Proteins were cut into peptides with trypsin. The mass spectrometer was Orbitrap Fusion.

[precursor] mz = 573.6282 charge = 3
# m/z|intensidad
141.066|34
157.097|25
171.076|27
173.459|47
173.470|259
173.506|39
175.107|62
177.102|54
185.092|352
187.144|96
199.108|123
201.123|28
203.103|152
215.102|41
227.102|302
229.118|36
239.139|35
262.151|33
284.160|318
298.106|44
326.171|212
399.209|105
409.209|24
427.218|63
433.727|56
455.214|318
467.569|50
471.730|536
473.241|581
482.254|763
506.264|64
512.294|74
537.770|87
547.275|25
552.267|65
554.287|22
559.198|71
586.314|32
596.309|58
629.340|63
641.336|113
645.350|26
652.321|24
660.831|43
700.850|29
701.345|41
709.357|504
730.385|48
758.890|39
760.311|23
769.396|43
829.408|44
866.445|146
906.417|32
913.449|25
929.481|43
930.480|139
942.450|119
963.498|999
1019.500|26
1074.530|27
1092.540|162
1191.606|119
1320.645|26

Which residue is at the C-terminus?
R, arginine.

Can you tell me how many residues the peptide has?
The peptide is 15 residues long.

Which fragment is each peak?
175.107 a2, 185.092 b2-H2O, 199.108 int PE-CO, 201.123 int TV, 203.103 b2, 227.102 int PE, 229.118 int EV, 262.151 y2, 284.160 b3-H2O, 326.171 int VPE, 399.209 y3, 427.218 int TVPE, 433.727 y7^2, 455.214 int PEVE, 473.241 y12^3, 482.254 y8^2, 506.264 y13^3, 512.294 y4, 537.770 y9-H2O^2, 552.267 int PEVEP, 596.309 y10^2, 641.336 y5, 652.321 y11-NH3^2, 660.831 y11^2, 700.850 y12-NH3^2, 701.345 y12-NH3^2 13C, 709.357 y12^2, 758.890 y13^2, 769.396 y6, 866.445 y7, 963.498 y8, 1074.530 y9-H2O, 1092.540 y9, 1191.606 y10

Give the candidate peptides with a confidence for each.
#1 TTVPEVEPPQEIHSR - 99%